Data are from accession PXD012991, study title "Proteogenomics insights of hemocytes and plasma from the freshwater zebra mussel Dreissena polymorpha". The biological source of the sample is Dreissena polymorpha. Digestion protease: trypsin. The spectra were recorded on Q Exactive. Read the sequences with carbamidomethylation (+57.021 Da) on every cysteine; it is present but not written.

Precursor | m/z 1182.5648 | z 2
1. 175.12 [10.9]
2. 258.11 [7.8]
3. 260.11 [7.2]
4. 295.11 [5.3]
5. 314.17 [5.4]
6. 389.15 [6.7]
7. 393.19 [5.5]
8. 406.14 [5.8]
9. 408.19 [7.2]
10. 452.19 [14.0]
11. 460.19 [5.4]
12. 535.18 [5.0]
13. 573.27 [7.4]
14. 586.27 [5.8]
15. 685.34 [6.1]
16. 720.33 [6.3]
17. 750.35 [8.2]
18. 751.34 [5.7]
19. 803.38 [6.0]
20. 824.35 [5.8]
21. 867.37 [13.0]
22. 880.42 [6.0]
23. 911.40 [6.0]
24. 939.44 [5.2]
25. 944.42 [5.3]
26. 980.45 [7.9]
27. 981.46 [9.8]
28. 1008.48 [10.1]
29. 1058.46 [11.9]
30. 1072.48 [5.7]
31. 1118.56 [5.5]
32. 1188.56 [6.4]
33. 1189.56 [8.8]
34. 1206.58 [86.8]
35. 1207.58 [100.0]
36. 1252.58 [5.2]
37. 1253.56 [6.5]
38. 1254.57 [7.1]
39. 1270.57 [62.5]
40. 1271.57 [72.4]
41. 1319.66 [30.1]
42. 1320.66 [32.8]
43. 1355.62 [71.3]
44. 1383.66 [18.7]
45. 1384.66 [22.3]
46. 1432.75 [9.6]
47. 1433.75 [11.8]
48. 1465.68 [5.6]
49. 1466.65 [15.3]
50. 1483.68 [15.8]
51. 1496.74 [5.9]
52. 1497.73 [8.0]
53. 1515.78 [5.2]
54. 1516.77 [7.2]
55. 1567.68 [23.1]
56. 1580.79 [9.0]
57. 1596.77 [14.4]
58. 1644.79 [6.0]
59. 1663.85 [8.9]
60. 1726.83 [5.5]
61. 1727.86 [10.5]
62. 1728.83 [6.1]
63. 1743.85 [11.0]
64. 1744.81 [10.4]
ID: LGTEGYFIQPTVFSGVTDNM[Dioxidation]R (90%)
Molecular formula: C104H158N26O35S | Error: +2.0 ppm | Share of listed intensity explained: 32% | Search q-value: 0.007 | Source protein: Omega-crystallin (DPMN_143512, A0A9D4GGH5) | Position in protein: 370-390 | Organism: Dreissena polymorpha
Ion assignments: 1207.58 b11+; 1355.62 y12+; 1483.68 y13+; 1466.65 y13-NH3+; 1596.77 y14+; 452.19 y3+; 1058.46 y9+; 1743.85 y15+; 175.12 y1+; 1580.79 b15-NH3+; 750.35 b7-H2O+; 911.40 y8+; 824.35 y7+; 1465.68 y13-H2O+; 1726.83 y15-NH3+